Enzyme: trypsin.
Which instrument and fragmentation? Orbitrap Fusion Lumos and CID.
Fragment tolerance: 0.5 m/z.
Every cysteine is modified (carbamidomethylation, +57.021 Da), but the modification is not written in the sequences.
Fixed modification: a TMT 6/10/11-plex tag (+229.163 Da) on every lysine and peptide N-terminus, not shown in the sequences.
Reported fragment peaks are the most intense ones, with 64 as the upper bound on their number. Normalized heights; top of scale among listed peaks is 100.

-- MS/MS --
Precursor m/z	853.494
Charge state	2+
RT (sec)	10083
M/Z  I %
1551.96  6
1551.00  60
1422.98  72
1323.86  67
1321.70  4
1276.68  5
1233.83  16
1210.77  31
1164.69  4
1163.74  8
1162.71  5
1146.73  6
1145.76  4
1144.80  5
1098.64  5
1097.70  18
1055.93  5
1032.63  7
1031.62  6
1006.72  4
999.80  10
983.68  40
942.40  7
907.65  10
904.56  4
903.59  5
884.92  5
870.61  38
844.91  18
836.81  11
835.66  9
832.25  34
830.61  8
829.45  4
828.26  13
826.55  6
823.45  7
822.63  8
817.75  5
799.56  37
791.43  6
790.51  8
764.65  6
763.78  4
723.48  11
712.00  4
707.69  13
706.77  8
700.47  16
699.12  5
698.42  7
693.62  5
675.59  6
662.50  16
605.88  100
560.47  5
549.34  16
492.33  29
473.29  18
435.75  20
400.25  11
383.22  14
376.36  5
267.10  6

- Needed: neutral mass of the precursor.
  It is 1704.973 Da, since (m/z − 1.00728) × 2 gives that value.

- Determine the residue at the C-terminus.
  Histidine (H)

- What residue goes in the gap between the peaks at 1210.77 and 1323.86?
  Between the peaks lies a gap of 113.09, matching leucine or isoleucine (L/I), for which the residue mass is 113.08.

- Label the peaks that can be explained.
  - 1422.98: b12
- 1323.86: b11
- 1551.00: b13
- 983.68: b8
- 870.61: b7
- 799.56: b6
- 1210.77: b10
- 1097.70: b9
- 473.29: b3
- 844.91: p-H2O++
- 700.47: b5
- 1233.83: y11
- 383.22: y3
- 723.48: y6
- 907.65: y8
- 267.10: y2-NH3
- 1551.96: b13 13C
- 1098.64: b9 13C
- 560.47: y10++
- 1006.72: y9

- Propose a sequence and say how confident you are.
  GADNLVAINLIVQH 99%

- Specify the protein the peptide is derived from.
  Uridine-cytidine kinase 2 (UCK2, Q9BZX2), residues 211 to 224.